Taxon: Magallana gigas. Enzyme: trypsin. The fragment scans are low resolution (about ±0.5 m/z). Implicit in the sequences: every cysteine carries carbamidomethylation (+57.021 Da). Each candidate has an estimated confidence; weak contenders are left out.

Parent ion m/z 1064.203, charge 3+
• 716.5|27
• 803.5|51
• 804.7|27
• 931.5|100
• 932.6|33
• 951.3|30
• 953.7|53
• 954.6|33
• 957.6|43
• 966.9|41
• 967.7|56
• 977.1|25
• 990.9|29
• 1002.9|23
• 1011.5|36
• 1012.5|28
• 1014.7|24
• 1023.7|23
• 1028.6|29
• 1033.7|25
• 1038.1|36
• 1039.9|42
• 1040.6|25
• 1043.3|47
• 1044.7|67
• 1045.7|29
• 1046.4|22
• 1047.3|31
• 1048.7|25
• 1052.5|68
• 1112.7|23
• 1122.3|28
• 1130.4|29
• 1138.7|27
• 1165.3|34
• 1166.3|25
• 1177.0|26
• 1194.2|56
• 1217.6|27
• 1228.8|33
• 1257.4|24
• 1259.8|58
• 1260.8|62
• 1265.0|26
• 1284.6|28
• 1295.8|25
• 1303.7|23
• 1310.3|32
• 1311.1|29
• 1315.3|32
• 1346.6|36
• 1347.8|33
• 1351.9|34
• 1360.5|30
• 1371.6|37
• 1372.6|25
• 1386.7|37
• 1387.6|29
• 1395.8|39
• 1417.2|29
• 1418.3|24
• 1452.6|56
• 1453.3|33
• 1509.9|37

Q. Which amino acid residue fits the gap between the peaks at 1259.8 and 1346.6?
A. Measured gap 86.8 versus residue mass 87.0: a match to serine (S).

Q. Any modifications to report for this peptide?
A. No.

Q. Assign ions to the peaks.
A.
ion	m/z
y(6)	716.5
y(7)	803.5
y(8)	931.5
y(9)	1044.7
y(11)	1259.8
y(12)	1346.6
y(13)	1509.9
y(18)++	1048.7
y(19)++	1112.7
b(11)	1386.7
b(17)++	1023.7
b(19)++	1130.4
b(22)++	1303.7
b(23)++	1360.5
b(24)++	1395.8
b(25)++	1452.6
b(17)-H2O++	1014.7
b(16)++ or y(17)++	966.9
y(7) iso1	804.7
y(8) iso1	932.6
y(9) iso1	1045.7
y(12) iso1	1347.8
b(11) iso1	1387.6

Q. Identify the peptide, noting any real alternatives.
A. {"GYSQEECLQYKPVVYSNTIQSMIAIIR": 0.99}

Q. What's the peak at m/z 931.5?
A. It is y(8) at m/z 931.5: the last 8 residues (QSMIAIIR), charge 1+.

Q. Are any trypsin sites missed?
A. Count: 0.

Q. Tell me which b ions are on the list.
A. b11, b17, b19, b22, b23, b24 and b25.

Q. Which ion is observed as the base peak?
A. What appears at m/z 931.5 is y(8), namely the last 8 residues (QSMIAIIR), charge 1+.